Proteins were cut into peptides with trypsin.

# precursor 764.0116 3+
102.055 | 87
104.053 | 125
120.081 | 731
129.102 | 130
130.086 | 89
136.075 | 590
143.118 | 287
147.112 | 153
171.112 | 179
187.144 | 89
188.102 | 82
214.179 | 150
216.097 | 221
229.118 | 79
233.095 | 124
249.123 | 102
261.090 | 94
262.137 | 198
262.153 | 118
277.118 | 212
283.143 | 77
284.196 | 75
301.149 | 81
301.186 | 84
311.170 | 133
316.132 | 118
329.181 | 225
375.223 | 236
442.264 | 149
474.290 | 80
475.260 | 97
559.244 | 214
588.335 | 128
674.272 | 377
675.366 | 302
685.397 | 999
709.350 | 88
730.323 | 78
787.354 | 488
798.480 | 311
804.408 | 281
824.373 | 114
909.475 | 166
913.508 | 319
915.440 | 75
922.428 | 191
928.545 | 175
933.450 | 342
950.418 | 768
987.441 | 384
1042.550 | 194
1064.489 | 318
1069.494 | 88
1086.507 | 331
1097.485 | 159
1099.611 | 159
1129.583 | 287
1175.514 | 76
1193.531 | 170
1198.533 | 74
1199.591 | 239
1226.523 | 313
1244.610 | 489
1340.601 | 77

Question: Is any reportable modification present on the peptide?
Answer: Yes. Present: deamidation on N5.

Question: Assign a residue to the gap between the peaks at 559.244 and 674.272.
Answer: Delta = 115.028; match: aspartate (D) (residue mass 115.027).

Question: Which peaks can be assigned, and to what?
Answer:
mz,ion
102.055,imm E
104.053,imm M
120.081,imm F
129.102,y1-H2O
130.086,y1-NH3
136.075,imm Y
147.112,y1
229.118,int DL
233.095,int EM-CO
249.123,int FE-CO
261.090,int EM
262.137,y2
277.118,int FE
301.149,int SNV
329.181,y6-H2O++
375.223,y3
474.290,y4
559.244,b5
588.335,y5
674.272,b6
675.366,y6
730.323,y18+++
787.354,b7
804.408,y7
915.440,y8-H2O
922.428,a8
933.450,y8
950.418,b8
1064.489,y9
1069.494,a9
1097.485,b9
1175.514,y10-H2O
1193.531,y10
1198.533,a10
1226.523,b10
1340.601,y11

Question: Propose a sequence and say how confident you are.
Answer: TREGN(+0.98)DLYFEMEESNVLDK (prob. 0.95)